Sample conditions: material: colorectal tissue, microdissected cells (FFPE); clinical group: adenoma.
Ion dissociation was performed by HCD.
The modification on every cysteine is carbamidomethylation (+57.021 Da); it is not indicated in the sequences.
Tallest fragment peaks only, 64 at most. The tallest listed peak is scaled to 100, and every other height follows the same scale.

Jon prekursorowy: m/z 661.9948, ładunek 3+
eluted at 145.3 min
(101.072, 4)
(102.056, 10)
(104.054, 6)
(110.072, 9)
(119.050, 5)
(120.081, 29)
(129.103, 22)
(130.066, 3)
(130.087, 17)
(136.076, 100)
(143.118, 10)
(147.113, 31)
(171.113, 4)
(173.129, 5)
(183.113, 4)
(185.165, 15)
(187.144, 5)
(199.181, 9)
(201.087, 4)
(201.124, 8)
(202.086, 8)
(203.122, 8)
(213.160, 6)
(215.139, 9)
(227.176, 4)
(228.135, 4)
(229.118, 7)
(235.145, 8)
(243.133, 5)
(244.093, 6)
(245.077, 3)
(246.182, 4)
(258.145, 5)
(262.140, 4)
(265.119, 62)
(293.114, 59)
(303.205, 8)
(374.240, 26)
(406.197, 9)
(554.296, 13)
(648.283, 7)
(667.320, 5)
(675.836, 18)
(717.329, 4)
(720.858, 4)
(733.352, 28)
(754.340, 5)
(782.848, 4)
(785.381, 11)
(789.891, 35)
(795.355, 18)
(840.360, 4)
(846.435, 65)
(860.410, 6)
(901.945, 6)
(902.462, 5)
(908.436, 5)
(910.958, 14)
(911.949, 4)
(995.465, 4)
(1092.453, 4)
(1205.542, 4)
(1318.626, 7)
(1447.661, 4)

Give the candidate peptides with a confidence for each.
1) YELIDQDARDLYDAGVK - secure

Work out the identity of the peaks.
mz,ion
101.072,Imm-Q
102.056,Imm-E
129.103,y1-H2O
130.087,y1-NH3
136.076,Imm-Y
147.113,y1
199.181,internal-LI-CO
201.124,internal-ID-CO
215.139,internal-EL-CO
227.176,internal-LI
228.135,internal-AGV
229.118,internal-ID
243.133,internal-EL
244.093,internal-DQ
246.182,y2
265.119,a2
293.114,b2
303.205,y3
374.240,y4
406.197,b3
554.296,y10(2+)
667.320,y12-NH3(2+)
675.836,y12(2+)
733.352,y13(2+)
789.891,y14(2+)
846.435,y15(2+)
901.945,y16-H2O(2+)
910.958,y16(2+)

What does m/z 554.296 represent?
m/z 554.296, ion y10(2+), the last 10 residues (ARDLYDAGVK), charge 2+.

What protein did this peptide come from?
Annexin A2 (ANXA2, P07355), residues 188 to 204.

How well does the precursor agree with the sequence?
We calculate m/z 661.9935, so the error is +2.0 ppm.